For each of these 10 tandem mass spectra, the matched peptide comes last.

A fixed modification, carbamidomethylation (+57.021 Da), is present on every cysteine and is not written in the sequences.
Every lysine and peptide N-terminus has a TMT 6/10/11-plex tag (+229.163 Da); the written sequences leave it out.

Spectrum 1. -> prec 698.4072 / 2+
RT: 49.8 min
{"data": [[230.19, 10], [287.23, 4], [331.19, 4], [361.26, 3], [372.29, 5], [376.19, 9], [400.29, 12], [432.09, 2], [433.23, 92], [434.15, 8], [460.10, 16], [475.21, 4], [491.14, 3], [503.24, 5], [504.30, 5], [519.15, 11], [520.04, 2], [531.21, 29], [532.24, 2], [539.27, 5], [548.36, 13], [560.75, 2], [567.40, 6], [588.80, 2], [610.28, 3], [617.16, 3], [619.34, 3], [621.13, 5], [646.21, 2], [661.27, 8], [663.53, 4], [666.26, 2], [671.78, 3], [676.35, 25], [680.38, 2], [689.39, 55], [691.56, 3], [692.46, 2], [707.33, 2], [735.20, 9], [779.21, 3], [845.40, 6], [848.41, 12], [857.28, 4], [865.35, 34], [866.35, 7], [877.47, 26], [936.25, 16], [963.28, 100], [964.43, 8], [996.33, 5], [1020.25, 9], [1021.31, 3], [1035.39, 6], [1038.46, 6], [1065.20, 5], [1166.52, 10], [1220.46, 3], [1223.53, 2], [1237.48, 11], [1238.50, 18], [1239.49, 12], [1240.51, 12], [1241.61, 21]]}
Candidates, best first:
1. GLMPGTAYK: 0.95
Modified residues: only the fixed ones | Mass error: +0.1 ppm | Taxon: Mus musculus
Peak labels:
* 376.19 = y1+ +K
* 539.27 = y2+ +Y
* 865.35 = y6+
* 433.23 = y6++
* 996.33 = y7+ +M
* 287.23 = b1+ +G
* 400.29 = b2+ +L
* 531.21 = b3+ +M
* 857.28 = b7+
* 1020.25 = b8+ +Y
* 848.41 = y6-NH3+
* 372.29 = a2+
* 503.24 = a3+
* 689.39 = prec-H2O++
* 532.24 = b3+ iso1
* 866.35 = y6+ iso1
* 1021.31 = b8+ iso1

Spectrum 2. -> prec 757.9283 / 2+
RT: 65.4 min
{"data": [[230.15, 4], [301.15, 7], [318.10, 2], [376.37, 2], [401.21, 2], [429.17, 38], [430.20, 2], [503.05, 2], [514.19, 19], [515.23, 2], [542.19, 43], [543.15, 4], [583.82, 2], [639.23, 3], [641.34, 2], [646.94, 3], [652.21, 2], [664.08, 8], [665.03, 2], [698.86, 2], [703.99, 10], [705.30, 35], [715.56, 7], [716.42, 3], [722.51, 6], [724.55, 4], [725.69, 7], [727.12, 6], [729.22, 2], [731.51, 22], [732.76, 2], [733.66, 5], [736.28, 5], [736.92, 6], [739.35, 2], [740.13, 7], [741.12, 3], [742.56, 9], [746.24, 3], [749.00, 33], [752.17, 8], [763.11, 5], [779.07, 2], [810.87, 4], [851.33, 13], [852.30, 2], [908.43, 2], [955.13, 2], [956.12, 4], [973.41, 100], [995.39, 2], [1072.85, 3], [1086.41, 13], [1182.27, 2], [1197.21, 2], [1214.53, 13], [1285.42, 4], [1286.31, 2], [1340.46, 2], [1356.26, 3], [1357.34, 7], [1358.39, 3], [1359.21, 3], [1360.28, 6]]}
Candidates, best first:
1. AQIPIVGSNGSSR: 0.99
Modified residues: only the fixed ones | Mass error: +0.3 ppm | Taxon: Mus musculus
Peak labels:
* 664.08 = y7+
* 763.11 = y8+ +V
* 973.41 = y10+ +PI
* 1086.41 = y11+ +I
* 1214.53 = y12+ +Q
* 301.15 = b1+ +A
* 429.17 = b2+ +Q
* 542.19 = b3+ +I
* 639.23 = b4+ +P
* 752.17 = b5+ +I
* 851.33 = b6+ +V
* 908.43 = b7+ +G
* 995.39 = b8+ +S
* 1340.46 = b12+
* 746.24 = y8-NH3+
* 514.19 = a3+
* 749.00 = prec-H2O++
* 430.20 = b2+ iso1
* 543.15 = b3+ iso1
* 665.03 = y7+ iso1
* 852.30 = b6+ iso1

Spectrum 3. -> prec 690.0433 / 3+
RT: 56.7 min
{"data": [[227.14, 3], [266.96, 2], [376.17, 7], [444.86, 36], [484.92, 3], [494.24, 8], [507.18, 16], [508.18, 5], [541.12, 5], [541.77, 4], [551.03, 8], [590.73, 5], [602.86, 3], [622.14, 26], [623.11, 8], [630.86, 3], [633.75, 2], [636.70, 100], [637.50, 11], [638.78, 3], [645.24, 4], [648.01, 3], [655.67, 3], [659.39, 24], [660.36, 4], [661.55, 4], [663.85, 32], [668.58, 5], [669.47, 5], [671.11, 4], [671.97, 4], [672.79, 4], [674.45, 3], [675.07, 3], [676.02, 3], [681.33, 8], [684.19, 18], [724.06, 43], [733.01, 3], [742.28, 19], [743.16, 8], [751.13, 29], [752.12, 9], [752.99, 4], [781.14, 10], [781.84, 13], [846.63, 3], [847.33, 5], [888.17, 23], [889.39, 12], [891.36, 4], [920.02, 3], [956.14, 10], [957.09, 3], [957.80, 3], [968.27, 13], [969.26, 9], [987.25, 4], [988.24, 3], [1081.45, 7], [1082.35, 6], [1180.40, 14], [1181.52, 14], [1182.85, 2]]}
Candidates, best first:
1. GPLSSAPEIVHEDMK: 0.99
Modified residues: only the fixed ones | Mass error: +0.2 ppm | Taxon: Mus musculus
Peak labels:
* 507.18 = y2+ +MK
* 622.14 = y3+ +D
* 751.13 = y4+ +E
* 888.17 = y5+ +H
* 444.86 = y5++
* 987.25 = y6+ +V
* 494.24 = y6++
* 663.85 = y9++ +PEI
* 891.36 = y14++
* 671.11 = b5+
* 742.28 = b6+ +A
* 968.27 = b8+ +PE
* 1081.45 = b9+ +I
* 541.12 = b9++
* 1180.40 = b10+ +V
* 590.73 = b10++
* 659.39 = b11++ +H
* 724.06 = b12++ +E
* 781.14 = b13++ +D
* 846.63 = b14++ +M
* 684.19 = prec-H2O+++
* 508.18 = y2+ iso1
* 623.11 = y3+ iso1
* 743.16 = b6+ iso1
* 752.12 = y4+ iso1
* 988.24 = y6+ iso1

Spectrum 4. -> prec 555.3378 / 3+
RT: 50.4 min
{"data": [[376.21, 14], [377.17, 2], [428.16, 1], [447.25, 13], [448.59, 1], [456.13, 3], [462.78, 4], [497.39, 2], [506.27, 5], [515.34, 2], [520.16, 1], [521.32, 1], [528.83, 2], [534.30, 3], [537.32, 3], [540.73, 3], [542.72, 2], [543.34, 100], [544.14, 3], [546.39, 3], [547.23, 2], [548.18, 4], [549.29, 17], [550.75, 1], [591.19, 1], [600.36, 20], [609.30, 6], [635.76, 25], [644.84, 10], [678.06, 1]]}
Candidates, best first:
1. VIQIATSSSTAK: 0.90
Modified residues: only the fixed ones | Mass error: -0.4 ppm
Peak labels:
* 376.21 = y1+ +K
* 447.25 = y2+ +A
* 609.30 = b10++
* 644.84 = b11++ +A
* 462.78 = b7-H2O++
* 506.27 = b8-H2O++
* 600.36 = b10-H2O++
* 635.76 = b11-H2O++
* 549.29 = prec-H2O+++
* 377.17 = y1+ iso1

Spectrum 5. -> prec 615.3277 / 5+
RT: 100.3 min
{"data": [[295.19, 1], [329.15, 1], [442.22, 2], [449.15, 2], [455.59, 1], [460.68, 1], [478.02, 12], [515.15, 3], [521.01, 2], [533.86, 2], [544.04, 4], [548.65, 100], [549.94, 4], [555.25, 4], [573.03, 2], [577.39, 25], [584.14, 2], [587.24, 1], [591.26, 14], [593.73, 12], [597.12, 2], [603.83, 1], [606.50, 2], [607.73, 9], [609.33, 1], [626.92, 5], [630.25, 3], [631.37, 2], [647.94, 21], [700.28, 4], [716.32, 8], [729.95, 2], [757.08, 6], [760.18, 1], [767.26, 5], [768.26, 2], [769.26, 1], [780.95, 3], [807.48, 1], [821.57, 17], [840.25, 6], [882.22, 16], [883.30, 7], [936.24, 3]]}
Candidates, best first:
1. VILPDDVRDFIEHLDRPPGSSYFR: 0.99
Modified residues: only the fixed ones | Mass error: -0.3 ppm | Taxon: Mus musculus
Peak labels:
* 533.86 = y9++
* 591.26 = y10++ +D
* 647.94 = y11++ +L
* 478.02 = y12+++ +H
* 780.95 = y13++ +E
* 607.73 = y15+++ +FI
* 442.22 = b2+ +VI
* 555.25 = b3+ +L
* 767.26 = b5+ +PD
* 882.22 = b6+ +D
* 626.92 = b9++ +VRD
* 700.28 = b10++ +F
* 757.08 = b11++ +I
* 821.57 = b12++ +E
* 593.73 = b13+++ +H
* 716.32 = y6+ or y12++
* 768.26 = b5+ iso1
* 883.30 = b6+ iso1

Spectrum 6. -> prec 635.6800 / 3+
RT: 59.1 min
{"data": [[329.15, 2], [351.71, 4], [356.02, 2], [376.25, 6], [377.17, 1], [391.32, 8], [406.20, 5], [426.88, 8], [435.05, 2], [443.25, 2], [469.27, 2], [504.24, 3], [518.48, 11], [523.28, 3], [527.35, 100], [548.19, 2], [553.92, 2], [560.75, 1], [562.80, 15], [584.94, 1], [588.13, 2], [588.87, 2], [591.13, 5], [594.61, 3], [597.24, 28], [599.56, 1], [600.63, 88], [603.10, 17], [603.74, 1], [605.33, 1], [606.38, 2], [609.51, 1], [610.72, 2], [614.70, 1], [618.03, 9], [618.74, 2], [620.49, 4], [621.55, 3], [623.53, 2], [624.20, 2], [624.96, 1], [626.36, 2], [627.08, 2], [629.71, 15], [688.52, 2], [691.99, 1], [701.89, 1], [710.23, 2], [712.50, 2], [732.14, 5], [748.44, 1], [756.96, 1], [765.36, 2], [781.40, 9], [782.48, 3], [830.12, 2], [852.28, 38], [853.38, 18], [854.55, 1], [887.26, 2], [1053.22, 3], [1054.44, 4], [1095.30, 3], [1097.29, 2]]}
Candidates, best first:
1. NVPGLAAPSS(+79.97)PTQK: 0.95
Modified residues: phosphorylation on S10 | Mass error: +0.4 ppm | Taxon: Mus musculus
Peak labels:
* 376.25 = y1+ +K
* 504.24 = y2+ +Q
* 351.71 = y4++ +PT
* 527.35 = y7++ +PSS(+79.97)
* 562.80 = y8++ +A
* 443.25 = b2+ +NV
* 597.24 = b4+ +PG
* 781.40 = b6+ +LA
* 391.32 = b6++
* 426.88 = b7++ +A
* 523.28 = b3-NH3+
* 852.28 = b7+ or y5-NH3+
* 603.10 = prec-H3PO4+++
* 629.71 = prec-H2O+++
* 377.17 = y1+ iso1
* 782.48 = b6+ iso1

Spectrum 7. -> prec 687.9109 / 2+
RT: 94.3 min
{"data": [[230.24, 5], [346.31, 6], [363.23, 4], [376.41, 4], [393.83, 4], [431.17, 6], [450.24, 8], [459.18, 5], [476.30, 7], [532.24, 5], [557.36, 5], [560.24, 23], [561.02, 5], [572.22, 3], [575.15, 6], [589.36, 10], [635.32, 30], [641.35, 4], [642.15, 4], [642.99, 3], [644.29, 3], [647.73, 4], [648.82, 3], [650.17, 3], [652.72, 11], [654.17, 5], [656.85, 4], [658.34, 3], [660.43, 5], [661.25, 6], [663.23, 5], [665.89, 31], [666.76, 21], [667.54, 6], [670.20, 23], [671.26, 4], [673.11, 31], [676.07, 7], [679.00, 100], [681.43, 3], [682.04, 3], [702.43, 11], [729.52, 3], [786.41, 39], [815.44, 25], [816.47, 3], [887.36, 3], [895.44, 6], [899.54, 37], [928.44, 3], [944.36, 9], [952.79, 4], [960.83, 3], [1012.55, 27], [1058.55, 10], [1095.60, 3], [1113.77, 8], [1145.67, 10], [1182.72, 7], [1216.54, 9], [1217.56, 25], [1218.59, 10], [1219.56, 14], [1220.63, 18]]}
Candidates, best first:
1. SNELLLLTSR: 0.99
Modified residues: only the fixed ones | Mass error: -0.6 ppm | Taxon: Mus musculus
Peak labels:
* 363.23 = y3+ +TSR
* 476.30 = y4+ +L
* 589.36 = y5+ +L
* 702.43 = y6+ +L
* 815.44 = y7+ +L
* 944.36 = y8+ +E
* 1058.55 = y9+ +N
* 431.17 = b2+ +SN
* 560.24 = b3+ +E
* 786.41 = b5+ +LL
* 899.54 = b6+ +L
* 1012.55 = b7+ +L
* 1113.77 = b8+ +T
* 459.18 = y4-NH3+
* 572.22 = y5-NH3+
* 1095.60 = b8-H2O+
* 1182.72 = b9-H2O+
* 532.24 = a3+
* 679.00 = prec-H2O++
* 816.47 = y7+ iso1

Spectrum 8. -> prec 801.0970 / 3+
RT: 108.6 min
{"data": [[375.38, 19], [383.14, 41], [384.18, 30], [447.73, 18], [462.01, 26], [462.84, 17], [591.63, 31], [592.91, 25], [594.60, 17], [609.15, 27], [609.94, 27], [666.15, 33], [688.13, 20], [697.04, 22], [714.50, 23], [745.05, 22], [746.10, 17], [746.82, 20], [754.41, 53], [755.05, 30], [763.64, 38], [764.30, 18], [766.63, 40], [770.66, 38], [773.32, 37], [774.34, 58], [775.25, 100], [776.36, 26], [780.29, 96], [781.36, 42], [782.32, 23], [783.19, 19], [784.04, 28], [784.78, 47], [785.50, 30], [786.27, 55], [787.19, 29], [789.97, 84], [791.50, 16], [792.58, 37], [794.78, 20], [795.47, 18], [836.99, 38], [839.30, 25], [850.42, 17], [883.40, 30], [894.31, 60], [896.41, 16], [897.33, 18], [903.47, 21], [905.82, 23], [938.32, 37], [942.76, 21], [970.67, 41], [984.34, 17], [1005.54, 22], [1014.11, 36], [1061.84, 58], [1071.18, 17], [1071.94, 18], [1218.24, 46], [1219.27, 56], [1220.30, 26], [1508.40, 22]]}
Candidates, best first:
1. NVPVAALPVTQQMTEMSISR: 0.90
Modified residues: only the fixed ones | Mass error: -0.7 ppm | Taxon: Mus musculus
Peak labels:
* 375.38 = y3+ +ISR
* 754.41 = y13++
* 894.31 = b7+
* 789.97 = b13++
* 970.67 = b16++ +TEM
* 1014.11 = b17++ +S
* 697.04 = y12-H2O++
* 1061.84 = b18-H2O++
* 795.47 = prec-H2O+++

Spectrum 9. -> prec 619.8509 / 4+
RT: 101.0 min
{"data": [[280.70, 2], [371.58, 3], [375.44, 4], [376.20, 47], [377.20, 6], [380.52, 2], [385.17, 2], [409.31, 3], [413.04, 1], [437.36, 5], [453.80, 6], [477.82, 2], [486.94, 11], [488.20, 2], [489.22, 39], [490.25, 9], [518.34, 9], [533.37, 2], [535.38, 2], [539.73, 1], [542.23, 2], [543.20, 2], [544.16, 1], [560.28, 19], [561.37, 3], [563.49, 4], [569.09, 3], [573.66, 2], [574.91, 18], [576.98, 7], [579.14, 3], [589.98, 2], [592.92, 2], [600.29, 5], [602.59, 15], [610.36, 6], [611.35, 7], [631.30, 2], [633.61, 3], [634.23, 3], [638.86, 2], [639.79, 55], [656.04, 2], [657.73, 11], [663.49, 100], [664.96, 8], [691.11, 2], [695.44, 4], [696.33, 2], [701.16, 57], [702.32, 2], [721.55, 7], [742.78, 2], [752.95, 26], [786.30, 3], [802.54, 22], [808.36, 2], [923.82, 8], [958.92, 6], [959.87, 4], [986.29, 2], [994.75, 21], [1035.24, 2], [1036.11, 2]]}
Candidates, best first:
1. GTVGFSGAELENLVNQAALK: 0.99
Modified residues: only the fixed ones | Mass error: +0.2 ppm | Taxon: Mus musculus
Peak labels:
* 376.20 = y1+ +K
* 489.22 = y2+ +L
* 560.28 = y3+ +A
* 631.30 = y4+ +A
* 486.94 = y7++ +VNQ
* 600.29 = y9++ +NL
* 664.96 = y10++ +E
* 721.55 = y11++ +L
* 518.34 = b9++
* 574.91 = b10++ +L
* 639.79 = b11++ +E
* 752.95 = b13++ +NL
* 802.54 = b14++ +V
* 994.75 = b18++
* 377.20 = y1+ iso1
* 490.25 = y2+ iso1
* 561.37 = y3+ iso1

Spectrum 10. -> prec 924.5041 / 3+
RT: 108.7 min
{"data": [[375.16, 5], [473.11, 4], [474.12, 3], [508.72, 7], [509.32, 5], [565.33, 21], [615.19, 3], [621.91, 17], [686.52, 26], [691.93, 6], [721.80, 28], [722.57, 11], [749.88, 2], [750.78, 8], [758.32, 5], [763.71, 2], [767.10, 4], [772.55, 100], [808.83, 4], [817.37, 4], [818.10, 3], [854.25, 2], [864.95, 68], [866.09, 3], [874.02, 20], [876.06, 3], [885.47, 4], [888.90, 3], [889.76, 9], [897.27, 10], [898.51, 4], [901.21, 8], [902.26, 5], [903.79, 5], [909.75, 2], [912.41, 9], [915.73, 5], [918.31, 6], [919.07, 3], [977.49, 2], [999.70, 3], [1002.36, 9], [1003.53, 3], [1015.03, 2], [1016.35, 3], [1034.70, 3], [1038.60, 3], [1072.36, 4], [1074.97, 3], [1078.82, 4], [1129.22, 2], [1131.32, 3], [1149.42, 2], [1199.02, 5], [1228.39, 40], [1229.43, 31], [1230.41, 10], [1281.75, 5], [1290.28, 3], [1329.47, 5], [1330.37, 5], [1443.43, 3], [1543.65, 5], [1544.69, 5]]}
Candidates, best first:
1. M(+15.99)GVEAVIALLEATPETPACVVSLR: 0.90
Modified residues: oxidation on M1 | Mass error: +3.4 ppm | Taxon: Mus musculus
Peak labels:
* 375.16 = y3+ +SLR
* 901.21 = y8+
* 1002.36 = y9+ +T
* 1131.32 = y10+ +E
* 1228.39 = y11+ +P
* 1329.47 = y12+ +T
* 1016.35 = b8+
* 565.33 = b9++ +L
* 621.91 = b10++ +L
* 686.52 = b11++ +E
* 721.80 = b12++ +A
* 1543.65 = b13+ +T
* 772.55 = b13++
* 885.47 = b15++ +PE
* 1149.42 = b20++
* 1199.02 = b21++ +V
* 902.26 = y8+ iso1
* 1003.53 = y9+ iso1
* 1229.43 = y11+ iso1
* 1544.69 = b13+ iso1

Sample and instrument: The biological source of the sample is Mus musculus. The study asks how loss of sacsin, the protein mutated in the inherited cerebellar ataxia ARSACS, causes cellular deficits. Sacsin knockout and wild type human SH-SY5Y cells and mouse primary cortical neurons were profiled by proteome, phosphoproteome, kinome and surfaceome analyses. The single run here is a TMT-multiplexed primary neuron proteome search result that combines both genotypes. Proteolytic enzyme: trypsin. The peptide ions were fragmented by CID. Expect fragment mass errors of up to 0.5 m/z.